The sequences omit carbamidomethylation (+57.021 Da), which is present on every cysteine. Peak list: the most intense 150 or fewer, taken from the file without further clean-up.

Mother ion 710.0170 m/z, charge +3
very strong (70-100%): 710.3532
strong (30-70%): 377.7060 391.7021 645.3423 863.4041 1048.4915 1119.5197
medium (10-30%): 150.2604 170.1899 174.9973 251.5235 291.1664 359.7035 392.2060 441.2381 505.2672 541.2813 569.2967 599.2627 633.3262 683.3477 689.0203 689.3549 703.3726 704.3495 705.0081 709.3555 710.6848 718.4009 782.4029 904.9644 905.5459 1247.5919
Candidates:
1) M[+15.9949]REIVHVQAGQCGNQIGSK: very high
Chemical formula: C86H146N30O29S2 | Calculated monoisotopic mass: 2127.0313 Da | Mass error: -1.0 ppm | Intensity explained: 56% | Bond coverage: 9 of 18
Labelled peaks: y3 = 291.1664 | b6^2 = 391.7021 | b6^2 M+1 = 392.2060 | b7^2 = 441.2381 | b8^2 = 505.2672 | b10^2 = 569.2967 | b11^2 = 633.3262 | b5 = 645.3423 | y7 = 703.3726 | p-17^3 = 704.3495 | b6-64 = 718.4009 | b6 = 782.4029 | y8 = 863.4041 | y10 = 1048.4915 | y11 = 1119.5197 | y12 = 1247.5919

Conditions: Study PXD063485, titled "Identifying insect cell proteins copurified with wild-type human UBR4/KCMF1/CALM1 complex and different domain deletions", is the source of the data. The sample was obtained from Trichoplusia ni. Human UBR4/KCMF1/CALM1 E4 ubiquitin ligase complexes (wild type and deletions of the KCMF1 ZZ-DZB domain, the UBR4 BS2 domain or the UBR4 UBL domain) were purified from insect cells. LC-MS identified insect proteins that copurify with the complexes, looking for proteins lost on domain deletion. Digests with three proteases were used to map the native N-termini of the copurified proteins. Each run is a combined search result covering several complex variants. The sample: strain: High Five cells; material: purified recombinant human UBR4/KCMF1/CALM1 complex with copurified insect proteins; extract: HisTrap affinity and size-exclusion purification. The digesting enzyme was trypsin. Instrument used: Orbitrap Exploris 480. Fragmentation used: HCD.